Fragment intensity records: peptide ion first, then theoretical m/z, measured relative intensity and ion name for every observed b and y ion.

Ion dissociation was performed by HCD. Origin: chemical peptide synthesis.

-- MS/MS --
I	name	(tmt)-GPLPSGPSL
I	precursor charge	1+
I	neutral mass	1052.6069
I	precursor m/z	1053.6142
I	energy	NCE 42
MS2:
- mz:219.134; RelativeIntensity:50; id:y2
- mz:287.192; RelativeIntensity:1000; id:b1
- mz:316.187; RelativeIntensity:180; id:y3
- mz:373.208; RelativeIntensity:60; id:y4
- mz:384.244; RelativeIntensity:390; id:b2
- mz:460.240; RelativeIntensity:20; id:y5
- mz:497.328; RelativeIntensity:400; id:b3
- mz:557.293; RelativeIntensity:60; id:y6
- mz:594.381; RelativeIntensity:20; id:b4
- mz:681.413; RelativeIntensity:70; id:b5
- mz:738.435; RelativeIntensity:30; id:b6

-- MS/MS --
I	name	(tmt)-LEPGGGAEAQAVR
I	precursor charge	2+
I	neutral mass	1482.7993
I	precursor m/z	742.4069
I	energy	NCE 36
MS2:
- mz:175.119; RelativeIntensity:310; id:y1
- mz:274.187; RelativeIntensity:20; id:y2
- mz:343.254; RelativeIntensity:340; id:b1
- mz:345.224; RelativeIntensity:40; id:y3
- mz:472.297; RelativeIntensity:730; id:b2
- mz:506.762; RelativeIntensity:40; id:y11++
- mz:544.320; RelativeIntensity:170; id:y5
- mz:626.371; RelativeIntensity:20; id:b4
- mz:673.363; RelativeIntensity:20; id:y6
- mz:683.393; RelativeIntensity:40; id:b5
- mz:740.414; RelativeIntensity:90; id:b6
- mz:744.400; RelativeIntensity:20; id:y7
- mz:801.421; RelativeIntensity:20; id:y8
- mz:811.451; RelativeIntensity:110; id:b7
- mz:858.443; RelativeIntensity:40; id:y9
- mz:915.464; RelativeIntensity:80; id:y10
- mz:940.494; RelativeIntensity:130; id:b8
- mz:1011.531; RelativeIntensity:90; id:b9
- mz:1012.517; RelativeIntensity:1000; id:y11
- mz:1139.589; RelativeIntensity:70; id:b10
- mz:1141.560; RelativeIntensity:210; id:y12
- mz:1210.627; RelativeIntensity:70; id:b11
- mz:1309.695; RelativeIntensity:80; id:b12

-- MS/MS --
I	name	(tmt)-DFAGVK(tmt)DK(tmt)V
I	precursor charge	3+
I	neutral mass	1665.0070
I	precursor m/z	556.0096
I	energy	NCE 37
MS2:
- mz:345.197; RelativeIntensity:530; id:b1
- mz:474.318; RelativeIntensity:150; id:y4++
- mz:475.344; RelativeIntensity:860; id:y2
- mz:492.266; RelativeIntensity:170; id:b2
- mz:523.852; RelativeIntensity:50; id:y5++
- mz:538.829; RelativeIntensity:150; id:b6++
- mz:552.363; RelativeIntensity:290; id:y6++
- mz:563.303; RelativeIntensity:180; id:b3
- mz:587.882; RelativeIntensity:240; id:y7++
- mz:590.371; RelativeIntensity:210; id:y3
- mz:596.342; RelativeIntensity:1000; id:b7++
- mz:620.324; RelativeIntensity:150; id:b4
- mz:661.416; RelativeIntensity:700; id:y8++
- mz:947.629; RelativeIntensity:90; id:y4

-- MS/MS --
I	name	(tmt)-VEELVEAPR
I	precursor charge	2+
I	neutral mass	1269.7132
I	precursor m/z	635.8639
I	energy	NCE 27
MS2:
- mz:175.119; RelativeIntensity:110; id:y1
- mz:272.172; RelativeIntensity:170; id:y2
- mz:329.239; RelativeIntensity:210; id:b1
- mz:343.209; RelativeIntensity:1000; id:y3
- mz:458.281; RelativeIntensity:240; id:b2
- mz:472.251; RelativeIntensity:150; id:y4
- mz:587.324; RelativeIntensity:210; id:b3
- mz:684.404; RelativeIntensity:140; id:y6
- mz:700.408; RelativeIntensity:160; id:b4
- mz:799.476; RelativeIntensity:160; id:b5
- mz:813.446; RelativeIntensity:120; id:y7
- mz:928.519; RelativeIntensity:750; id:b6
- mz:942.489; RelativeIntensity:230; id:y8
- mz:999.556; RelativeIntensity:380; id:b7

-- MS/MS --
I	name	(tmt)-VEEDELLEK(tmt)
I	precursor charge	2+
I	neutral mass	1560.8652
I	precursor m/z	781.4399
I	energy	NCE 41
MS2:
- mz:329.239; RelativeIntensity:580; id:b1
- mz:376.276; RelativeIntensity:690; id:y1
- mz:458.281; RelativeIntensity:490; id:b2
- mz:505.318; RelativeIntensity:390; id:y2
- mz:587.324; RelativeIntensity:230; id:b3
- mz:618.402; RelativeIntensity:280; id:y3
- mz:702.351; RelativeIntensity:1000; id:b4
- mz:731.486; RelativeIntensity:150; id:y4
- mz:831.393; RelativeIntensity:880; id:b5
- mz:860.529; RelativeIntensity:140; id:y5
- mz:944.477; RelativeIntensity:400; id:b6
- mz:975.556; RelativeIntensity:60; id:y6
- mz:1057.562; RelativeIntensity:140; id:b7
- mz:1104.599; RelativeIntensity:40; id:y7
- mz:1186.604; RelativeIntensity:70; id:b8
- mz:1233.641; RelativeIntensity:50; id:y8

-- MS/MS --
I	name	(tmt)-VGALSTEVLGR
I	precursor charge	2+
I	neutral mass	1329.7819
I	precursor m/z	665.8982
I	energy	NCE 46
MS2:
- mz:175.119; RelativeIntensity:930; id:y1
- mz:232.140; RelativeIntensity:260; id:y2
- mz:329.239; RelativeIntensity:370; id:b1
- mz:345.224; RelativeIntensity:200; id:y3
- mz:386.260; RelativeIntensity:500; id:b2
- mz:444.293; RelativeIntensity:420; id:y4
- mz:457.297; RelativeIntensity:1000; id:b3
- mz:570.381; RelativeIntensity:550; id:b4
- mz:573.336; RelativeIntensity:70; id:y5
- mz:657.413; RelativeIntensity:400; id:b5
- mz:674.383; RelativeIntensity:80; id:y6
- mz:758.461; RelativeIntensity:280; id:b6
- mz:761.415; RelativeIntensity:120; id:y7
- mz:874.499; RelativeIntensity:60; id:y8
- mz:887.504; RelativeIntensity:480; id:b7
- mz:945.536; RelativeIntensity:50; id:y9
- mz:986.572; RelativeIntensity:50; id:b8
- mz:1002.558; RelativeIntensity:180; id:y10

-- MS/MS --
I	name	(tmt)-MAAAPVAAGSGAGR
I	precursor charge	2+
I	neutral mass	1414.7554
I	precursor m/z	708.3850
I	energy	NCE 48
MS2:
- mz:175.119; RelativeIntensity:420; id:y1
- mz:232.140; RelativeIntensity:90; id:y2
- mz:303.178; RelativeIntensity:50; id:y3
- mz:360.199; RelativeIntensity:130; id:y4
- mz:361.211; RelativeIntensity:950; id:b1
- mz:432.248; RelativeIntensity:1000; id:b2
- mz:447.231; RelativeIntensity:90; id:y5
- mz:503.285; RelativeIntensity:890; id:b3
- mz:574.322; RelativeIntensity:950; id:b4
- mz:646.327; RelativeIntensity:100; id:y8
- mz:671.375; RelativeIntensity:60; id:b5
- mz:745.395; RelativeIntensity:30; id:y9
- mz:770.443; RelativeIntensity:120; id:b6
- mz:841.480; RelativeIntensity:50; id:b7
- mz:842.448; RelativeIntensity:200; id:y10
- mz:913.485; RelativeIntensity:70; id:y11
- mz:984.522; RelativeIntensity:60; id:y12
- mz:1055.559; RelativeIntensity:80; id:y13
- mz:1056.571; RelativeIntensity:30; id:b10

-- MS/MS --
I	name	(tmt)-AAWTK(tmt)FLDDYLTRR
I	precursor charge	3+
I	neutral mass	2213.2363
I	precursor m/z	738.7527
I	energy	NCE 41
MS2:
- mz:175.119; RelativeIntensity:1000; id:y1
- mz:301.207; RelativeIntensity:170; id:b1
- mz:354.711; RelativeIntensity:70; id:y5++
- mz:372.244; RelativeIntensity:190; id:b2
- mz:412.225; RelativeIntensity:30; id:y6++
- mz:508.818; RelativeIntensity:90; id:b5++
- mz:558.324; RelativeIntensity:70; id:b3
- mz:582.352; RelativeIntensity:70; id:b6++
- mz:638.895; RelativeIntensity:40; id:b7++
- mz:659.371; RelativeIntensity:50; id:b4
- mz:696.408; RelativeIntensity:150; id:b8++
- mz:708.415; RelativeIntensity:70; id:y5
- mz:753.922; RelativeIntensity:270; id:b9++
- mz:823.442; RelativeIntensity:50; id:y6
- mz:835.453; RelativeIntensity:60; id:b10++
- mz:891.995; RelativeIntensity:30; id:b11++
- mz:942.519; RelativeIntensity:30; id:b12++
- mz:1020.570; RelativeIntensity:70; id:b13++

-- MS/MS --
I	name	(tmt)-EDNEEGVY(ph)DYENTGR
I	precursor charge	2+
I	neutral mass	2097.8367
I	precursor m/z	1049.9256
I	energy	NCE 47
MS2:
- mz:175.119; RelativeIntensity:610; id:y1
- mz:232.140; RelativeIntensity:310; id:y2
- mz:333.188; RelativeIntensity:210; id:y3
- mz:359.213; RelativeIntensity:490; id:b1
- mz:447.231; RelativeIntensity:390; id:y4
- mz:474.240; RelativeIntensity:1000; id:b2
- mz:576.274; RelativeIntensity:100; id:y5
- mz:588.283; RelativeIntensity:320; id:b3
- mz:717.325; RelativeIntensity:280; id:b4
- mz:739.337; RelativeIntensity:510; id:y6
- mz:846.368; RelativeIntensity:220; id:b5
- mz:854.364; RelativeIntensity:40; id:y7
- mz:903.389; RelativeIntensity:320; id:b6
- mz:1002.458; RelativeIntensity:70; id:b7
- mz:1245.487; RelativeIntensity:10; id:b8
- mz:1360.514; RelativeIntensity:20; id:b9

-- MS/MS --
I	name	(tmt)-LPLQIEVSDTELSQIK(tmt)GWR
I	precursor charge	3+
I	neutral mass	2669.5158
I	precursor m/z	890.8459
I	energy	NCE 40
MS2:
- mz:175.119; RelativeIntensity:260; id:y1
- mz:343.254; RelativeIntensity:1000; id:b1
- mz:361.198; RelativeIntensity:40; id:y2
- mz:388.242; RelativeIntensity:30; id:y4++
- mz:418.220; RelativeIntensity:120; id:y3
- mz:440.307; RelativeIntensity:70; id:b2
- mz:444.784; RelativeIntensity:30; id:y5++
- mz:552.330; RelativeIntensity:20; id:y7++
- mz:553.391; RelativeIntensity:230; id:b3
- mz:608.872; RelativeIntensity:120; id:y8++
- mz:673.393; RelativeIntensity:30; id:y9++
- mz:681.450; RelativeIntensity:470; id:b4
- mz:723.917; RelativeIntensity:210; id:y10++
- mz:775.478; RelativeIntensity:90; id:y4
- mz:781.430; RelativeIntensity:30; id:y11++
- mz:794.534; RelativeIntensity:110; id:b5
- mz:824.946; RelativeIntensity:80; id:y12++
- mz:874.481; RelativeIntensity:50; id:y13++
- mz:888.562; RelativeIntensity:60; id:y5
- mz:923.576; RelativeIntensity:210; id:b6
- mz:939.002; RelativeIntensity:60; id:y14++
- mz:995.544; RelativeIntensity:50; id:y15++
- mz:1016.620; RelativeIntensity:50; id:y6
- mz:1022.645; RelativeIntensity:40; id:b7
- mz:1059.573; RelativeIntensity:40; id:y16++
- mz:1103.652; RelativeIntensity:150; id:y7
- mz:1164.642; RelativeIntensity:60; id:y18++
- mz:1216.736; RelativeIntensity:110; id:y8
- mz:1224.704; RelativeIntensity:40; id:b9
- mz:1345.779; RelativeIntensity:50; id:y9
- mz:1446.827; RelativeIntensity:120; id:y10
- mz:1561.854; RelativeIntensity:40; id:y11
- mz:1648.886; RelativeIntensity:120; id:y12
- mz:1747.954; RelativeIntensity:50; id:y13
- mz:1876.997; RelativeIntensity:40; id:y14
- mz:1990.081; RelativeIntensity:20; id:y15

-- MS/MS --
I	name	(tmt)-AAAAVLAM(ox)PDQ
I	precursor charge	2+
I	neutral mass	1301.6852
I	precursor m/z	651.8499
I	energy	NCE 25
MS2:
- mz:147.076; RelativeIntensity:120; id:y1
- mz:262.103; RelativeIntensity:80; id:y2
- mz:359.156; RelativeIntensity:1000; id:y3
- mz:443.282; RelativeIntensity:20; id:b3
- mz:506.192; RelativeIntensity:60; id:y4
- mz:514.319; RelativeIntensity:50; id:b4
- mz:577.229; RelativeIntensity:10; id:y5
- mz:613.387; RelativeIntensity:180; id:b5
- mz:690.313; RelativeIntensity:10; id:y6
- mz:726.471; RelativeIntensity:170; id:b6
- mz:797.508; RelativeIntensity:320; id:b7
- mz:944.544; RelativeIntensity:600; id:b8
- mz:1156.623; RelativeIntensity:20; id:b10

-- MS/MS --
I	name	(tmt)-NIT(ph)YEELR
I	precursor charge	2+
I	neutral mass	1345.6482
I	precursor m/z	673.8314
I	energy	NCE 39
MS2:
- mz:175.119; RelativeIntensity:680; id:y1
- mz:288.203; RelativeIntensity:1000; id:y2
- mz:344.213; RelativeIntensity:500; id:b1
- mz:417.246; RelativeIntensity:240; id:y3
- mz:457.297; RelativeIntensity:200; id:b2
- mz:546.288; RelativeIntensity:60; id:y4
- mz:709.352; RelativeIntensity:190; id:y5
- mz:1059.460; RelativeIntensity:20; id:b6

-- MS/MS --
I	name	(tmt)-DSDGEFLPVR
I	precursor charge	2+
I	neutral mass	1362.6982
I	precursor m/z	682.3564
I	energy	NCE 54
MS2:
- mz:175.119; RelativeIntensity:1000; id:y1
- mz:274.187; RelativeIntensity:50; id:y2
- mz:345.197; RelativeIntensity:460; id:b1
- mz:371.240; RelativeIntensity:230; id:y3
- mz:432.229; RelativeIntensity:130; id:b2
- mz:484.324; RelativeIntensity:40; id:y4
- mz:547.256; RelativeIntensity:720; id:b3
- mz:604.278; RelativeIntensity:440; id:b4
- mz:631.393; RelativeIntensity:50; id:y5
- mz:733.320; RelativeIntensity:500; id:b5
- mz:817.457; RelativeIntensity:50; id:y7
- mz:880.389; RelativeIntensity:50; id:b6

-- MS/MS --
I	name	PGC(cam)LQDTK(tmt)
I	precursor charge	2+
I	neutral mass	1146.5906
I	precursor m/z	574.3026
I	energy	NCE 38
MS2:
- mz:155.081; RelativeIntensity:170; id:b2
- mz:315.112; RelativeIntensity:1000; id:b3
- mz:376.276; RelativeIntensity:330; id:y1
- mz:417.250; RelativeIntensity:10; id:y5++
- mz:428.196; RelativeIntensity:140; id:b4
- mz:477.323; RelativeIntensity:760; id:y2
- mz:556.255; RelativeIntensity:70; id:b5
- mz:592.350; RelativeIntensity:730; id:y3
- mz:671.282; RelativeIntensity:60; id:b6
- mz:720.409; RelativeIntensity:700; id:y4
- mz:833.493; RelativeIntensity:290; id:y5
- mz:993.524; RelativeIntensity:80; id:y6
- mz:1050.545; RelativeIntensity:120; id:y7